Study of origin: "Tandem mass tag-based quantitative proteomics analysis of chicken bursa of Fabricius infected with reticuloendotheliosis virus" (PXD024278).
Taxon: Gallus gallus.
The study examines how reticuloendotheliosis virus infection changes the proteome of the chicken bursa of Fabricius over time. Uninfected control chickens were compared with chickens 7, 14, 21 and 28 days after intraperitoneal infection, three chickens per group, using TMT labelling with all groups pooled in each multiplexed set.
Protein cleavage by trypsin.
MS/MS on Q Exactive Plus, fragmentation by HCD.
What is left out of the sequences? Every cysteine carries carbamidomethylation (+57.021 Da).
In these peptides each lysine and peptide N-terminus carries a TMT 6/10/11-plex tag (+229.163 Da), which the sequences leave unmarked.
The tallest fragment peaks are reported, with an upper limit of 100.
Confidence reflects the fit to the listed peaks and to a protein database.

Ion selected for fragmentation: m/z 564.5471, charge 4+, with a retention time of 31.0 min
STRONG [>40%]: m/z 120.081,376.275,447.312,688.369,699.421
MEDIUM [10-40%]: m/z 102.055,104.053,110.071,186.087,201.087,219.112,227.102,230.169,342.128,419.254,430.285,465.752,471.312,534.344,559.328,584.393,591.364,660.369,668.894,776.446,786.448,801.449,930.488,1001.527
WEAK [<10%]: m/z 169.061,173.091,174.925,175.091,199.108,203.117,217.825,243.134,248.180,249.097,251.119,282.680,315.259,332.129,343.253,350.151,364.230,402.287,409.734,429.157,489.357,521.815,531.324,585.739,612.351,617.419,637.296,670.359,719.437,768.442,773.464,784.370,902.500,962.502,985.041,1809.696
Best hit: TVEEIEAFMAEGQGSAK
Probability: 0.99
Mods: only the fixed ones | Elemental formula: C92[13C]8H161N21[15N]2O33S | Monoisotopic mass: 2254.1557 Da | Precursor error: +1.6 ppm | Bond coverage: 11 of 16 | Neutral mass: 2254.159 Da | Stretches of unproven order: T1-V2, F8-E11, G12-Q13
Matched peaks: 688.369 -> b4; 376.275 -> y1; 447.312 -> y2; 120.081 -> imm(F); 591.364 -> y4; 230.169 -> intact tag; 559.328 -> b3; 102.055 -> imm(E); 776.446 -> y6; 801.449 -> b5; 930.488 -> b6; 201.087 -> int(EA); 534.344 -> y3; 1001.527 -> b7; 430.285 -> b2; 104.053 -> imm(M); 219.112 -> int(AF); 186.087 -> int(GQ); 402.287 -> a2; 773.464 -> a5; 173.091 -> int(EA-CO); 350.151 -> int(AFM); 670.359 -> b4-H2O; 902.500 -> a6; 332.129 -> int(MAE); 243.134 -> int(EI)